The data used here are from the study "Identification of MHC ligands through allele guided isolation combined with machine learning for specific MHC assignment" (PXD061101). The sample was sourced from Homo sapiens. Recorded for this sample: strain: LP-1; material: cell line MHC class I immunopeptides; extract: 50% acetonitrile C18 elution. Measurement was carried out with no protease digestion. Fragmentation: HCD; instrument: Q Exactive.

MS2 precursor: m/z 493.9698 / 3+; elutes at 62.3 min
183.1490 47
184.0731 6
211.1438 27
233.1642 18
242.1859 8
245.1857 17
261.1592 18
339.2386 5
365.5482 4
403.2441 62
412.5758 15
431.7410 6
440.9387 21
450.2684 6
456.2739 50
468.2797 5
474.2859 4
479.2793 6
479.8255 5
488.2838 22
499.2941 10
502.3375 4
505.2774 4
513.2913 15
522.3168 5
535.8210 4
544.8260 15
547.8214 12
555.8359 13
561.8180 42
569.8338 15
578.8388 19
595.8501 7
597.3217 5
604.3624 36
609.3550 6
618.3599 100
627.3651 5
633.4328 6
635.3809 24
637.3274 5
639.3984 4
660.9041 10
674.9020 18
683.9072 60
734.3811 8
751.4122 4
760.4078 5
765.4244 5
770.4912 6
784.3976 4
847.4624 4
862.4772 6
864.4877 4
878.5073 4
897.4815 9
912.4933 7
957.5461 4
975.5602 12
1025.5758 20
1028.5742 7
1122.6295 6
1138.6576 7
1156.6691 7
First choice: LPLKEEHKIFLL
Conf.: near certain
PTMs: none; Formula: C72H118N16O17; Precursor error: +1.0 ppm; Backbone bonds with an ion: 11 of 11; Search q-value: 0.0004; Protein's organism: Homo sapiens; Precursor neutral mass: 1478.888 Da
Peak labels:
ion	m/z
b10(2+)	618.3599
y11(2+)	683.9072
y11(3+)	456.2739
a2	183.1490
b2	211.1438
y10(2+)	635.3809
b8(2+)	488.2838
y9(2+)	578.8388
internal IF	261.1592
b11(2+)	674.9020
internal IF-28	233.1642
y2	245.1857
b9(2+)	544.8260
y9-18(2+)	569.8338
b8	975.5602
internal PLKEEH	734.3811
internal LK	242.1859
y8	1028.5742
y9-18	1138.6576
y9	1156.6691
b8-18(2+)	479.2793
y6	770.4912
y5	633.4328
y7(2+)	450.2684
b10-18(2+)	609.3550
internal PLKEE	597.3217
internal PLKE	468.2797
internal PLK	339.2386
internal KIFL	502.3375
b9-18(2+)	535.8210
b8-18	957.5461
b7	847.4624